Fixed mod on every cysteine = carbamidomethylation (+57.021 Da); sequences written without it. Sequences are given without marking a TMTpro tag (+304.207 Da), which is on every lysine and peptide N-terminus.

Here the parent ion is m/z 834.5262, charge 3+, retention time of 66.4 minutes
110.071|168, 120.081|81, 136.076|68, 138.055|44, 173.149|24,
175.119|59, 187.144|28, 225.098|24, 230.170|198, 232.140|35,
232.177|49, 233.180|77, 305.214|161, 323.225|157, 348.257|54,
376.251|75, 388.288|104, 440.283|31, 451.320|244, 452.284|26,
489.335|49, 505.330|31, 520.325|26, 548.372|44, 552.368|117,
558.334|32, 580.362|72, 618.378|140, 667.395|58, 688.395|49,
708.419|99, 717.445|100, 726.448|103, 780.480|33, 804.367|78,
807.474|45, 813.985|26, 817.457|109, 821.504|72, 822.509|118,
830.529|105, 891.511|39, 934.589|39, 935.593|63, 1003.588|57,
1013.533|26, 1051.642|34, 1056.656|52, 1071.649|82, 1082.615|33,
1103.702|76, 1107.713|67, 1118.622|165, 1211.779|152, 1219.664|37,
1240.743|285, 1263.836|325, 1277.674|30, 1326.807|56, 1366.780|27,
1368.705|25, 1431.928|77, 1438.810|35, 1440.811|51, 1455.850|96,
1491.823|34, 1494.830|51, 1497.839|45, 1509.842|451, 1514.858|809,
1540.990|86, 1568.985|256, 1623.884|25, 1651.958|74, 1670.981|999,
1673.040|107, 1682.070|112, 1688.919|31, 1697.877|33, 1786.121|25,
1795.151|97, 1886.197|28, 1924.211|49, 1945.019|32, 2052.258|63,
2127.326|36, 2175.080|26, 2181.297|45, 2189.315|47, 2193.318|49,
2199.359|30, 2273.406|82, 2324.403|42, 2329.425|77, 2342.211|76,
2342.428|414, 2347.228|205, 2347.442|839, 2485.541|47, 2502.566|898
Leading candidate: ALEVIKPAHILQEK - 0.90
Calculated mass: 2500.5563 Da
Precursor error: +0.2 ppm
Residues the ladder does not order: K6-A8
Annotated peaks: 110.071 = H immonium, 305.214 = intact tag, 348.257 = a(1), 376.251 = b(1), 451.320 = y(1), 489.335 = b(2), 580.362 = y(2), 618.378 = b(3), 708.419 = y(3), 717.445 = b(4), 821.504 = y(4), 830.529 = b(5), 934.589 = y(5), 1071.649 = y(6)

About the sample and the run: Taxonomy: Rattus norvegicus. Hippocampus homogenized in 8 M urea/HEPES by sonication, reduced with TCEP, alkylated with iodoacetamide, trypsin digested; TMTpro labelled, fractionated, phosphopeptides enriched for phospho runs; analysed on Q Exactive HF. Conditions of this sample: material: hippocampus; time: young adult (8 weeks old at start); tmt mix: ethanol gavage and water gavage rats; fraction: 15. Proteins were proteolysed with trypsin. Recorded on Q Exactive HF.